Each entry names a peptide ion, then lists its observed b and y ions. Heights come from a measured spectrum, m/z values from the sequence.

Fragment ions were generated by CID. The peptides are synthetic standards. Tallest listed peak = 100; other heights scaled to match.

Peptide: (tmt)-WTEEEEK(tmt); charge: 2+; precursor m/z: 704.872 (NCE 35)
376.276 57 y1
416.250 50 b1
446.727 1 y5^2+
505.318 51 y2
517.297 18 b2
634.361 46 y3
646.340 50 b3
763.404 49 y4
775.382 41 b4
892.446 28 y5
904.425 46 b5
993.494 100 y6
1033.468 48 b6

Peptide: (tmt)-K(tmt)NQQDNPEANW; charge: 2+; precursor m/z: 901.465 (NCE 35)
536.811 86 b5^2+
587.428 8 b1
593.833 31 b6^2+
616.273 16 y5
642.359 8 b7^2+
701.471 5 b2
706.880 100 b8^2+
730.315 14 y6
742.399 53 b9^2+
799.420 70 b10^2+
829.530 7 b3
957.588 9 b4
1072.615 80 b5
1186.658 49 b6
1412.753 4 b8
1483.791 5 b9

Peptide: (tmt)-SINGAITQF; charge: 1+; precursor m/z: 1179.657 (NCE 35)
430.286 5 b2
508.277 1 y4
544.329 16 b3
601.351 14 b4
672.388 62 b5
750.378 2 y7
785.472 78 b6
863.462 3 y8
886.520 39 b7
1014.578 100 b8

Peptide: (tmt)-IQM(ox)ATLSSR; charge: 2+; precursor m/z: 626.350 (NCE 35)
231.637 7 y4^2+
262.151 9 y2
317.680 7 y6^2+
343.254 100 b1
349.183 13 y3
462.267 24 y4
471.313 58 b2
563.315 29 y5
634.352 36 y6
689.385 27 b4
781.387 24 y7
790.433 38 b5
903.517 67 b6
909.446 80 y8
990.549 36 b7
1077.581 29 b8

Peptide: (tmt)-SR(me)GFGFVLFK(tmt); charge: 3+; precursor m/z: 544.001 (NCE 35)
244.163 3 b2^2+
262.176 3 y2^2+
272.674 1 b3^2+
317.202 1 b1
318.718 3 y3^2+
346.208 1 b4^2+
368.252 1 y4^2+
374.719 6 b5^2+
376.276 38 y1
441.786 2 y5^2+
448.253 34 b6^2+
470.297 7 y6^2+
487.319 5 b2
497.787 46 b7^2+
523.344 100 y2
554.329 22 b8^2+
572.342 1 y8^2+
627.863 14 b9^2+
636.428 65 y3
691.409 2 b4
735.497 12 y4
748.430 1 b5
882.565 2 y5
895.499 14 b6
939.586 8 y6
994.567 12 b7
1107.651 5 b8
1254.720 2 b9

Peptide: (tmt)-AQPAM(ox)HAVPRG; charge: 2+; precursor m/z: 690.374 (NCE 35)
301.207 43 b1
318.682 7 y6^2+
329.193 42 y3
427.719 6 y8^2+
428.262 14 y4
429.266 90 b2
441.229 13 b6^2+
476.747 18 b7^2+
499.299 21 y5
526.319 20 b3
540.274 6 y10^2+
597.356 16 b4
636.358 41 y6
652.858 65 b10^2+
744.391 8 b5
783.393 3 y7
881.450 9 b6
951.483 100 y9
952.487 38 b7
1051.556 36 b8
1079.542 28 y10
1148.608 2 b9

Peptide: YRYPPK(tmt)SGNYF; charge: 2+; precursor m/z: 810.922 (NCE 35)
320.172 16 b2
329.150 100 y2
443.193 15 y3
472.756 3 y6^2+
483.235 10 b3
500.214 4 y4
517.803 23 b6^2+
521.282 3 y7^2+
561.319 13 b7^2+
569.808 27 y8^2+
580.288 15 b4
587.246 3 y5
589.830 14 b8^2+
646.851 72 b9^2+
651.340 14 y9^2+
677.341 42 b5
728.383 60 b10^2+
729.391 46 y10^2+
944.504 4 y6
1034.599 4 b6
1041.557 16 y7
1121.630 5 b7
1138.609 43 y8
1178.652 1 b8
1292.695 2 b9
1301.673 17 y9

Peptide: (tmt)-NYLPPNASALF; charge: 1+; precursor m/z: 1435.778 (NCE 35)
507.276 13 b2
620.361 44 b3
717.413 5 b4
719.372 2 y7
816.425 100 y8
928.509 7 b6
929.509 7 y9
999.546 15 b7
1086.578 11 b8
1092.572 1 y10
1157.615 24 b9
1270.699 76 b10